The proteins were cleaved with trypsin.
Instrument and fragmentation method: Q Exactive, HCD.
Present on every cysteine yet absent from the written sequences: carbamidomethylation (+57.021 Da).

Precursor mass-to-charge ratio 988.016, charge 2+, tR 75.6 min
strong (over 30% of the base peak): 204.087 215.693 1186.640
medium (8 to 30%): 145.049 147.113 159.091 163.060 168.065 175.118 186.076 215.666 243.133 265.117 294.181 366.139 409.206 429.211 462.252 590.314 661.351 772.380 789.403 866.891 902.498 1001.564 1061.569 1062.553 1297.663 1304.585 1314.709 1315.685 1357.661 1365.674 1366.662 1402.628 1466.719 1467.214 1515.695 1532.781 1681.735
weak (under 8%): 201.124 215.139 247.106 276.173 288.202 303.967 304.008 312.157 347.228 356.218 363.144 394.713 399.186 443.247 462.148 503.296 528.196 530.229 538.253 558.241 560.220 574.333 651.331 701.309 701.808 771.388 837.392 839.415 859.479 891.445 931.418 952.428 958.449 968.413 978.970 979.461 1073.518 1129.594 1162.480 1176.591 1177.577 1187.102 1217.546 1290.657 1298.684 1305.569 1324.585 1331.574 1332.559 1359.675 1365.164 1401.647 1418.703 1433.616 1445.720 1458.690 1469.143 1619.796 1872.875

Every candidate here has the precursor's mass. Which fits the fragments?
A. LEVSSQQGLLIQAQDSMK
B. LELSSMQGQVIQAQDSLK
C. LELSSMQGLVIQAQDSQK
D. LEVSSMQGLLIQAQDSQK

Candidate B: LELSSMQGQVIQAQDSLK. Totals of matched b and y ions: 3 for A, 17 for B, 9 for C and 2 for D.

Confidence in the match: 0.99
Peak identities: 147.11 -> y1; 215.14 -> a2; 243.13 -> b2; 347.23 -> y3; 356.22 -> b3; 443.25 -> b4; 462.25 -> y4; 590.31 -> y5; 661.35 -> y6; 771.39 -> y7-H2O; 772.38 -> y7-NH3; 789.40 -> y7; 902.50 -> y8; 1001.56 -> y9; 1073.52 -> b10; 1186.64 -> y11; 1297.66 -> b12-NH3; 1314.71 -> y12; 1445.72 -> y13; 1532.78 -> y14; 1619.80 -> y15